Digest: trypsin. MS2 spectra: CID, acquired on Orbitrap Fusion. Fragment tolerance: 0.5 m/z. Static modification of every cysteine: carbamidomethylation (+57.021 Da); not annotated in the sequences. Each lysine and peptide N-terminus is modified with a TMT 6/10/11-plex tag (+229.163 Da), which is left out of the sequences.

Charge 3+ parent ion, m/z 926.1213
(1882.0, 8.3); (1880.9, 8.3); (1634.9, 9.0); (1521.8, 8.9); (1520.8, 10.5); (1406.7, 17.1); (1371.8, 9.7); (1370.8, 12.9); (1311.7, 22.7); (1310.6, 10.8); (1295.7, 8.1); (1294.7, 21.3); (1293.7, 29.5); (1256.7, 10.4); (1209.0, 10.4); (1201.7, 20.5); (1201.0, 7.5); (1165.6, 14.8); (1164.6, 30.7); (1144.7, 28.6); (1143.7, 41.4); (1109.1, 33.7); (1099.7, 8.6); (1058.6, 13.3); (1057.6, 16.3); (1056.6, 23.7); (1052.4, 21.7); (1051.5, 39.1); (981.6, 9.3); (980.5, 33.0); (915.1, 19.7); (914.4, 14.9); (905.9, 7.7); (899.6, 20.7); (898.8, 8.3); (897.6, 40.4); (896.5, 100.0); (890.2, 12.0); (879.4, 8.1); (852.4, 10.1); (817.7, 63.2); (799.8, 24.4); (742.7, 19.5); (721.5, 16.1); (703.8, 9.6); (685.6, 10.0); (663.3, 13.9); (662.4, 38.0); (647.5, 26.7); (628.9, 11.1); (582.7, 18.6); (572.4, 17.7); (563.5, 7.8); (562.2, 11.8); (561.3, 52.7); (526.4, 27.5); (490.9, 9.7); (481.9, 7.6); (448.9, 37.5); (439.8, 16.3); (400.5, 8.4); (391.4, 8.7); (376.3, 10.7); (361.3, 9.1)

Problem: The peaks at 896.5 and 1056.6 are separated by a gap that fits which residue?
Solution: The spacing comes out at 160.1. That corresponds to cysteine (C) with carbamidomethylation, residue mass 160.0.

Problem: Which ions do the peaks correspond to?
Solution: 376.3 [y1], 662.4 [y4], 400.5 [y5^2], 896.5 [y6], 448.9 [y6^2], 1056.6 [y7], 1143.7 [y8], 572.4 [y8^2], 1256.7 [y9], 628.9 [y9^2], 1370.8 [y10], 742.7 [y11^2], 1209.0 [y20^2], 361.3 [b1], 721.5 [b4], 980.5 [b7], 490.9 [b7^2], 1051.5 [b8], 526.4 [b8^2], 1164.6 [b9], 1293.7 [b10], 647.5 [b10^2], 1406.7 [b11], 703.8 [b11^2], 1520.8 [b12], 817.7 [b13^2], 1880.9 [b15], 1201.0 [b20^2], 890.2 [y14-H2O^2], 481.9 [b7-H2O^2], 561.3 [b3 or y3], 1099.7 [b18-H2O^2 or y18-H2O^2], 663.3 [y4 iso1], 897.6 [y6 iso1], 981.6 [b7 iso1], 1052.4 [b8 iso1], 1057.6 [y7 iso1], 1144.7 [y8 iso1], 1165.6 [b9 iso1], 1294.7 [b10 iso1], 1371.8 [y10 iso1], 1521.8 [b12 iso1], 1882.0 [b15 iso1]

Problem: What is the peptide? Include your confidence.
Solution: MAECGSDALELNLSCPHTGQK, 0.99

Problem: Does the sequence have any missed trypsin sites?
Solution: It has none.

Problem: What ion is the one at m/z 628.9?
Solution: The identity of the m/z 628.9 peak is y9^2: the last 9 residues (LSCPHTGQK), charge 2+.